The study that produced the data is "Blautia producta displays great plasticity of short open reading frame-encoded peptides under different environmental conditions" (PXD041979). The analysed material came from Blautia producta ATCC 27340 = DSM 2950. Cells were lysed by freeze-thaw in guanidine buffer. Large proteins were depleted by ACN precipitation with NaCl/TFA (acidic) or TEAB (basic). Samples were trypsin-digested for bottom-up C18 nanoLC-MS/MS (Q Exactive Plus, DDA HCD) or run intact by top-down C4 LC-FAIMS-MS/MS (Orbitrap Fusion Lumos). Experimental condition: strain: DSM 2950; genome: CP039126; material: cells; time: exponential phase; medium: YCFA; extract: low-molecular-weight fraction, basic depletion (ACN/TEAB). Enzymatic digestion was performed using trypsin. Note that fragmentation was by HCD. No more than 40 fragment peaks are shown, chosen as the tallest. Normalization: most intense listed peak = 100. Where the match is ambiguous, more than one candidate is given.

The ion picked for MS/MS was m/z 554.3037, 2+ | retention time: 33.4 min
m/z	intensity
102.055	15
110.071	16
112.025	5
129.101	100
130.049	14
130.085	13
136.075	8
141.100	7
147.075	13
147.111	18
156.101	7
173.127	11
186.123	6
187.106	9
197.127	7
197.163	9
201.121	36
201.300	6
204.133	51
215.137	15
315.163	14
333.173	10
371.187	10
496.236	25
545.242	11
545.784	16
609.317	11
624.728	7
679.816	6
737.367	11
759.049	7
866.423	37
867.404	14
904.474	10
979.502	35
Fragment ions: y1 +K = 147.111; y2 +G = 204.133; y3 +E = 333.173; y4 +Y = 496.236; y5 +L = 609.317; y6 +Q = 737.367; y7 +E = 866.423; y8 +L = 979.502; b7 = 904.474; y1-H2O = 129.101; y1-NH3 = 130.085; y2-H2O = 186.123; y2-NH3 = 187.106; y3-H2O = 315.163; prec-NH3++ = 545.784; internal LEQ = 371.187; imm E = 102.055; imm Y = 136.075
Proposed sequence: KLEQLYEGK 0.99
PTMs: none; Elemental formula: C50H82N12O16; Calculated mass: 1106.5972 Da; Precursor mass error: -3.9 ppm; Intensity explained: 68%; Bonds covered: 8 of 8; From protein: Phosphoribosylaminoimidazole-succinocarboxamide synthase (purC, A0ABX6JGG4); Residues: 3-11; Precursor neutral mass: 1106.593 Da